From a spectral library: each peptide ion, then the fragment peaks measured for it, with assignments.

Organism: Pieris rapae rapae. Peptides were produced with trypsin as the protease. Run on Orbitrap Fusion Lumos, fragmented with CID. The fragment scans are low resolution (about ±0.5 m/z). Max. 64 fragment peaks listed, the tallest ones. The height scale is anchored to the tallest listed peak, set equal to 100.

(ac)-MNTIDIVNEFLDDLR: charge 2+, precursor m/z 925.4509
m_z:1349.3; relInt:4; ion:y11+ M+1
m_z:1348.5; relInt:5; ion:y11+
m_z:1333.6; relInt:3
m_z:1332.4; relInt:5
m_z:1216.9; relInt:3
m_z:1195.0; relInt:4
m_z:1187.7; relInt:3
m_z:1139.7; relInt:3
m_z:1130.9; relInt:3
m_z:1128.3; relInt:3
m_z:1126.5; relInt:3
m_z:1120.4; relInt:9; ion:y9+
m_z:1072.3; relInt:6; ion:b9+
m_z:1022.1; relInt:4
m_z:1021.4; relInt:6; ion:y8+
m_z:1013.1; relInt:3
m_z:977.8; relInt:6
m_z:970.8; relInt:5
m_z:969.8; relInt:9
m_z:913.2; relInt:4
m_z:911.4; relInt:7
m_z:908.2; relInt:10; ion:y7+ M+1
m_z:907.3; relInt:36; ion:y7+
m_z:906.6; relInt:4
m_z:904.9; relInt:5
m_z:898.1; relInt:5
m_z:895.1; relInt:7
m_z:889.1; relInt:6
m_z:876.9; relInt:6
m_z:838.8; relInt:4; ion:y14++
m_z:837.1; relInt:3
m_z:829.3; relInt:6; ion:b7+
m_z:826.7; relInt:3
m_z:820.8; relInt:3
m_z:819.2; relInt:4
m_z:817.6; relInt:4
m_z:809.5; relInt:3
m_z:808.7; relInt:5
m_z:790.0; relInt:4
m_z:780.4; relInt:6
m_z:779.4; relInt:6
m_z:778.3; relInt:4; ion:y6+
m_z:759.1; relInt:3
m_z:731.1; relInt:3; ion:b6+ M+1
m_z:730.2; relInt:7; ion:b6+
m_z:713.1; relInt:4
m_z:712.1; relInt:20
m_z:711.1; relInt:100
m_z:710.3; relInt:15
m_z:704.8; relInt:3
m_z:701.5; relInt:5
m_z:699.5; relInt:5
m_z:697.4; relInt:3
m_z:693.1; relInt:12
m_z:692.2; relInt:9
m_z:691.1; relInt:26
m_z:632.2; relInt:3; ion:y5+ M+1
m_z:631.1; relInt:6; ion:y5+
m_z:603.7; relInt:3
m_z:518.2; relInt:10; ion:y4+
m_z:502.1; relInt:7; ion:b4+
m_z:496.2; relInt:3
m_z:484.2; relInt:4; ion:b4-H2O+
m_z:371.0; relInt:4; ion:b3-H2O+
How sure: 0.99

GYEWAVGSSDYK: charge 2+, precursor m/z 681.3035
m_z:900.7; relInt:12
m_z:850.2; relInt:7; ion:b8+
m_z:826.2; relInt:9; ion:y8+
m_z:813.9; relInt:7
m_z:802.0; relInt:6
m_z:764.4; relInt:5
m_z:763.7; relInt:11
m_z:755.2; relInt:10; ion:y7+
m_z:733.8; relInt:6
m_z:719.5; relInt:8
m_z:716.9; relInt:13
m_z:706.2; relInt:10; ion:b6+
m_z:697.2; relInt:9
m_z:672.3; relInt:39; ion:p-H2O++
m_z:671.0; relInt:7
m_z:670.1; relInt:7
m_z:669.3; relInt:9
m_z:666.9; relInt:19
m_z:665.7; relInt:5
m_z:663.8; relInt:39
m_z:662.9; relInt:28
m_z:661.9; relInt:6
m_z:661.2; relInt:14
m_z:660.2; relInt:20
m_z:658.4; relInt:5
m_z:657.5; relInt:13
m_z:656.2; relInt:27; ion:y6+
m_z:654.5; relInt:21
m_z:653.8; relInt:10
m_z:646.9; relInt:47
m_z:646.0; relInt:100
m_z:644.9; relInt:14
m_z:643.3; relInt:7
m_z:642.1; relInt:5
m_z:641.2; relInt:7
m_z:639.8; relInt:19
m_z:638.3; relInt:7; ion:y6-H2O+
m_z:636.1; relInt:11
m_z:634.5; relInt:10
m_z:629.8; relInt:10
m_z:628.8; relInt:16
m_z:627.2; relInt:13
m_z:625.7; relInt:8
m_z:624.9; relInt:10
m_z:621.1; relInt:7
m_z:617.8; relInt:8
m_z:615.8; relInt:8
m_z:613.1; relInt:6
m_z:610.1; relInt:13
m_z:607.1; relInt:5; ion:b5+
m_z:601.2; relInt:5
m_z:599.2; relInt:6; ion:y5+
m_z:592.8; relInt:9
m_z:590.5; relInt:10
m_z:585.4; relInt:6
m_z:566.1; relInt:7
m_z:557.7; relInt:6
m_z:536.3; relInt:7; ion:b4+
m_z:485.9; relInt:7
m_z:369.0; relInt:15
m_z:295.9; relInt:6
m_z:295.0; relInt:17
m_z:281.0; relInt:11
m_z:221.0; relInt:17; ion:b2+
How sure: 0.99